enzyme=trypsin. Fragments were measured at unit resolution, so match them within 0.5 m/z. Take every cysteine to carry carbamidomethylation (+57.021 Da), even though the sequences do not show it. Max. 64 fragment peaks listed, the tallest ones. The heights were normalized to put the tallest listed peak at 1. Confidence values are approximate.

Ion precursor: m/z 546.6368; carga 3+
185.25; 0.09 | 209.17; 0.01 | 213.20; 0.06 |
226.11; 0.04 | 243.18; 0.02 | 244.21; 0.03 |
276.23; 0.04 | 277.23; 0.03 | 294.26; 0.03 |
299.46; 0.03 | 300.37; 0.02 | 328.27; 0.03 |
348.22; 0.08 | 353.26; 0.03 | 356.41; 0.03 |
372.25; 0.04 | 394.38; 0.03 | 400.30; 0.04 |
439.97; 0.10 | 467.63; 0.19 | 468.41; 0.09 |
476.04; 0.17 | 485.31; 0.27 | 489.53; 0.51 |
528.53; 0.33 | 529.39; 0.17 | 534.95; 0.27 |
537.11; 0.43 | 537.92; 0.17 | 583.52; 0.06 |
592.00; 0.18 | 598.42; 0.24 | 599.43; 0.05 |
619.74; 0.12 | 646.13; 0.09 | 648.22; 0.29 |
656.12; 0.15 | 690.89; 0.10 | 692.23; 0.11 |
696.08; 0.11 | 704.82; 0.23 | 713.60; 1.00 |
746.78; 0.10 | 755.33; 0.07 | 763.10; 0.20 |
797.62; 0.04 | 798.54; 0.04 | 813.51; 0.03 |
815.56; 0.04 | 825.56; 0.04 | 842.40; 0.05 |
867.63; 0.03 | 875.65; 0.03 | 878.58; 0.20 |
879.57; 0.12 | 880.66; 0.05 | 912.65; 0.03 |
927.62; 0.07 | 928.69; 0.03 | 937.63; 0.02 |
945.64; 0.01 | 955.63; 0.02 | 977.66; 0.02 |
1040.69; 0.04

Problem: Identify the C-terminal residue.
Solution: K = lysine.

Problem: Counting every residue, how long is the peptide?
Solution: The peptide has 15 residues.

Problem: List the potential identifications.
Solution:
* LVDKAAQSNLIHSNK, probability 99%

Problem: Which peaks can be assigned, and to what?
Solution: 713.60 y13^2+, 485.31 y4, 598.42 y5 or b6, 763.10 y14^2+, 592.00 y11^2+, 476.04 y13^3+, 656.12 y12^2+, 746.78 b14^2+, 646.13 b12^2+, 185.25 a2, 348.22 y3, 927.62 b9, 213.20 b2, 825.56 y7, 928.69 b9 isotope, 244.21 y2-17, 912.65 y8, 813.51 b8, 328.27 b3, 356.41 y6^2+

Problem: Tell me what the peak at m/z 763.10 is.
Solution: m/z 763.10 is due to y14^2+, that is, the last 14 residues (VDKAAQSNLIHSNK), charge 2+.